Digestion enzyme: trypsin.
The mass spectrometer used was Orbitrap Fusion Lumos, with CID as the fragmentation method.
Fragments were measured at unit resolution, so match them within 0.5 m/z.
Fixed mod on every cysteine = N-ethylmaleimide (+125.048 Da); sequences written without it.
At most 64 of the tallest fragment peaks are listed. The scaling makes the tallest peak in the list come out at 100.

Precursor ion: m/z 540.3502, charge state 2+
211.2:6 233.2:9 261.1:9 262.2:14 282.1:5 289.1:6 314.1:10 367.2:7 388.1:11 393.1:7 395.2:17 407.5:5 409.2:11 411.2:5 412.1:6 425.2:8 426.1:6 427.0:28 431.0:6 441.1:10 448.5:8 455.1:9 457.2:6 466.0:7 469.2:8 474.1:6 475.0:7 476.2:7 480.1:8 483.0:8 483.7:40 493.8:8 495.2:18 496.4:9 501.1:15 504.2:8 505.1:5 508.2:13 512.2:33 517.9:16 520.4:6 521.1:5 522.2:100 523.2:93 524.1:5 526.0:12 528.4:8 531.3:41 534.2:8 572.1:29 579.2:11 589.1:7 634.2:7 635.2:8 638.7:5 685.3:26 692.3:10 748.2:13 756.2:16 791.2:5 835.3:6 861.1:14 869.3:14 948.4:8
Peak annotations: y2 (289.1); y3 (388.1); y4 (501.1); y5 (572.1); y6 (685.3); y7 (756.2); y8 (869.3); y9^2 (483.7); b4 (395.2); b5 (508.2); b6 (579.2); b7 (692.3); y9-H2O (948.4); a4 (367.2); a5 (480.1); parent-H2O^2 (531.3)
Assignment: LPLALALVNR (99%)
Chemical formula: C50H90N14O12
Intensity explained: 31%
Cleavages seen: 8 of 9
Neutral mass: 1078.686 Da
Stretches of unproven order: N9-R10